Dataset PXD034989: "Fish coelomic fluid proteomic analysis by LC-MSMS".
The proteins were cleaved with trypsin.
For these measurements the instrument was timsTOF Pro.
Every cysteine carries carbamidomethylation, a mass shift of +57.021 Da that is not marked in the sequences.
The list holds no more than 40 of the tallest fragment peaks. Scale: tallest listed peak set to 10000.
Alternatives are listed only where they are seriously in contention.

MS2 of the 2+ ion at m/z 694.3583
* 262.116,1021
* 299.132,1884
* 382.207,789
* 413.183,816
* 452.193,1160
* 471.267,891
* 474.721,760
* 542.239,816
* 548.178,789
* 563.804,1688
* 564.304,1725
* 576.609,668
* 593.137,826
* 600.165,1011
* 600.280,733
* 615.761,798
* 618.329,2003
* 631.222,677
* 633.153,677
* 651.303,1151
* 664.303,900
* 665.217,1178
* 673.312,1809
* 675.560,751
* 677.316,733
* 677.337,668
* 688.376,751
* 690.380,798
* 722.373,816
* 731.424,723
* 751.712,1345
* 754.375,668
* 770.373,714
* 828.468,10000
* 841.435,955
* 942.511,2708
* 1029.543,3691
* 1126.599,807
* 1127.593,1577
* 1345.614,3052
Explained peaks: 828.47 (y7), 1029.54 (y9), 942.51 (y8), 618.33 (y5), 299.13 (internal NPS), 564.30 (y10++ M+1), 563.80 (y10++), 262.12 (b2), 471.27 (y4), 542.24 (b5-H2O), 1126.60 (y10), 731.42 (y6), 770.37 (b7)
Putative IDs: {"FNPSNPLFAPQR": 0.99}
Error: -1.7 ppm | Intensity explained: 52% | Neutral mass: 1386.702 Da | Order not fixed by the main ion series: F1-N2, A9-R12